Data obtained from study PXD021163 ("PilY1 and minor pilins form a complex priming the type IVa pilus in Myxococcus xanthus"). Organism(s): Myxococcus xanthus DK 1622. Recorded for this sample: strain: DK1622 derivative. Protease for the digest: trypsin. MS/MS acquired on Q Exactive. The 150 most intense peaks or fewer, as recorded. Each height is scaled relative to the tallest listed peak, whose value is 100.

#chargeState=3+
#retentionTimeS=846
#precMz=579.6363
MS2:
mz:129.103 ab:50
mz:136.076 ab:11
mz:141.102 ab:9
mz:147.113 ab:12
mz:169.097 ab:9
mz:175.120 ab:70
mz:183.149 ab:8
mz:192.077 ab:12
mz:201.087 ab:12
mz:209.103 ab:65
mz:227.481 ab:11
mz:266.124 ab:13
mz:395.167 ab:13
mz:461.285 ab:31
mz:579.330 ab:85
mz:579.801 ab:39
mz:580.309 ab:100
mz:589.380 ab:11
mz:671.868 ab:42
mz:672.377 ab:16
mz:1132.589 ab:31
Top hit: AHGEPLGDEEIKGTKR
P(correct): 90%
Lower-ranked matches: none close
PTMs: none; Molecular formula: C73H121N23O26; Calculated monoisotopic mass: 1735.8853 Da; Precursor mass error: +1.0 ppm; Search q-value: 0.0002; Source protein: Transketolase (tkt, Q1CVV7)
Fragment ions: [(175.120, "y1 +R"), (461.285, "y4 +GTK"), (589.380, "y5 +K"), (1132.589, "y10"), (671.868, "y12++ +PL"), (209.103, "b2 +AH"), (266.124, "b3 +G"), (395.167, "b4 +E")]